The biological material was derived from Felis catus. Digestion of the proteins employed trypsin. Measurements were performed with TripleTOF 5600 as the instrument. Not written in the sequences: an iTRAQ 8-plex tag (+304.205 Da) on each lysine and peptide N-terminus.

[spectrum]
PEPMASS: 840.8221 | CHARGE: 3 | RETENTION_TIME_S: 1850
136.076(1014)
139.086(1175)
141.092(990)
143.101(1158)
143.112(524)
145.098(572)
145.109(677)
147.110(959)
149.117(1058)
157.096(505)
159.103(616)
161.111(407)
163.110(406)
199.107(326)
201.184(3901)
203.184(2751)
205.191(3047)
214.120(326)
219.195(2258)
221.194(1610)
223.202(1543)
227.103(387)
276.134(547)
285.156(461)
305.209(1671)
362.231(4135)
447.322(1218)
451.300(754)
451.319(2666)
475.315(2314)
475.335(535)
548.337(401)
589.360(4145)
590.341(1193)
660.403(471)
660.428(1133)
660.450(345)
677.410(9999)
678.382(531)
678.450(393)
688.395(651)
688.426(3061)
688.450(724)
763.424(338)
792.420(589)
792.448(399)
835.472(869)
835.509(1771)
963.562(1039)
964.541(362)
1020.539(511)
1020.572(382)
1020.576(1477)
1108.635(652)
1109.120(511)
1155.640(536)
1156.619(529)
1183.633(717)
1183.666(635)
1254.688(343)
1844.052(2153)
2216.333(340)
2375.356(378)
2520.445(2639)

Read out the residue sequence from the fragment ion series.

Precursor m/z 840.8221 at 3+ works out to 2519.444 Da neutral mass.

y ions read from the C-terminal end; the starting point is water plus a proton (19.018):
y1 451.319: +432.301 = K(+304.21)
y3 677.410: +226.091 = a gap consistent with E + P
y4 792.448: +115.038 = D
Interval from the last y ion to the full peptide (MH+): 1728.00 = residues not identified by this step

b-ion series, N-terminus onward, starting at 1.007 (a proton):
b1 362.231: +361.224 = G with the terminal +304.21
b2 475.315: +113.084 = L/I
b3 589.360: +114.045 = N
b4 688.426: +99.066 = V
b5 835.509: +147.083 = F
b6 963.562: +128.053 = Q
b7 1020.576: +57.014 = G
b8 1183.633: +163.057 = Y
b? 1844.052: +660.419 = residues not identified by this step
MH+ less water exceeds the last b ion by 658.39, corresponding to residues not identified by this step

Between the cleavages of b 1183.633 and y 792.448, by the precursor mass: 545.38 = a gap consistent with K(+304.21) + L/I

Putting the steps together: GLNVFQGY[gap 545.38]D[gap 226.091]K. This is not a full sequence. Mass does not tell L from I, so L stands for either.

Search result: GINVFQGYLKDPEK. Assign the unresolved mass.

LK[iTRAQ8plex] weighs 545.384, for the gap of 545.38.
PE weighs 226.095, for the gap of 226.091.
Peptide mass: 2519.452 Da (calculated).

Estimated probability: 0.99
Peak labels:
immonium Y 136.076
internal-PE-CO 199.107
internal-NV 214.120
internal-PE 227.103
internal-FQ 276.134
b1 362.231
a2 447.322
y1 451.319
b2 475.315
internal-KD 548.337
b3 589.360
y6-H2O++ 660.403
a4 660.428
y3 677.410
b4 688.426
y4 792.448
b5 835.509
b6 963.562
b7 1020.576
a8 1155.640
b8 1183.633
b11 1844.052
precursor 2520.445